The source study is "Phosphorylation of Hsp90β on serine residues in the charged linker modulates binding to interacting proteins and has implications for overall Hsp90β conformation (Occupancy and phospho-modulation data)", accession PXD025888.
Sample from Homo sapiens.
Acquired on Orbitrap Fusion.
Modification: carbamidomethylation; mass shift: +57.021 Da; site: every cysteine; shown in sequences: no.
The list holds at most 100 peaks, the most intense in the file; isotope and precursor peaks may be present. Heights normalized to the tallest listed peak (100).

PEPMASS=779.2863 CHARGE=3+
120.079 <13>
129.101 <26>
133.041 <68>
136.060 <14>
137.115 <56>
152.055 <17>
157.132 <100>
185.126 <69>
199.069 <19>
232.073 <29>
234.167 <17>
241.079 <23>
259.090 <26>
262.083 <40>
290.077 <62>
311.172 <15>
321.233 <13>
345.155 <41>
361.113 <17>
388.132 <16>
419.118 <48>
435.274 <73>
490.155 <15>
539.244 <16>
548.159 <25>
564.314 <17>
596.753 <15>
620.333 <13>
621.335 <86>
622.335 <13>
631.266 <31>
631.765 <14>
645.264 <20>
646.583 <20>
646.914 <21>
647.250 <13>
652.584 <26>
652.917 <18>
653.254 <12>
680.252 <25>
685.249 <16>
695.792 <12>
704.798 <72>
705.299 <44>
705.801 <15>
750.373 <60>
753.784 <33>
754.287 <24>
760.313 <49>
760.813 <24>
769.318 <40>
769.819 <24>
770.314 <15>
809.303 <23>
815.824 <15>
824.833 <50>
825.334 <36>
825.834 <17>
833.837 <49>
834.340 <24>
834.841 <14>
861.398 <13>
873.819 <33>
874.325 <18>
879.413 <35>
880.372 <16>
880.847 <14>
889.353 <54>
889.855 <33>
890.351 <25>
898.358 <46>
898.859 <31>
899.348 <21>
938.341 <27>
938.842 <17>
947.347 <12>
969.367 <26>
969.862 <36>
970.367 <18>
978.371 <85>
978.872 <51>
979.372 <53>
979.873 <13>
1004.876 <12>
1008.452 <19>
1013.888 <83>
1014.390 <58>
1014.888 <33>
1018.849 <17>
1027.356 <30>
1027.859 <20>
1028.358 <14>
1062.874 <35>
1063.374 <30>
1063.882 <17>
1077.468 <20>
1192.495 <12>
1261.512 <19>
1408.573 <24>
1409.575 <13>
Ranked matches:
#1 IACEEEFS[+79.9663]DS[+79.9663]EEEGEGGR[+10.0083]K[+8.0142] (prob. 99%)
Formula: C74[13C]12H134N18[15N]6O45P2S | Calculated mass: 2334.8356 Da | Error: +0.6 ppm | Matched intensity: 37% | Cleavages seen: 9 of 18 | From protein: Histone deacetylase 1 (HDAC1, Q13547) | Location: 414-432 | Species: Homo sapiens | Neutral mass: 2334.837 Da
What each peak is: 321.233 y2 | 435.274 y4 | 564.314 y5 | 621.335 y6 | 311.172 y6²⁺ | 750.373 y7 | 879.413 y8 | 1008.452 y9 | 185.126 b2 | 345.155 b3 | 137.115 y1-H2O | 861.398 y8-H2O | 1077.468 y10-H3PO4 | 539.244 y10-H3PO4²⁺ | 1192.495 y11-H3PO4 | 596.753 y11-H3PO4²⁺ | 680.252 y12-H3PO4²⁺ | 753.784 y13-H3PO4²⁺ | 947.347 y16-H3PO4²⁺ | 1027.356 y17-H3PO4²⁺ | 1062.874 y18-H3PO4²⁺ | 157.132 a2 | 361.113 internal ACE | 388.132 internal EEE | 419.118 internal CEE | 490.155 internal ACEE | 548.159 internal CEEE | 120.079 immonium F | 133.041 immonium C(cam) | 622.335 y6 iso1 | 754.287 y13-H3PO4²⁺ iso1 | 1027.859 y17-H3PO4²⁺ iso1 | 1028.358 y17-H3PO4²⁺ iso2 | 1063.374 y18-H3PO4²⁺ iso1 | 1063.882 y18-H3PO4²⁺ iso2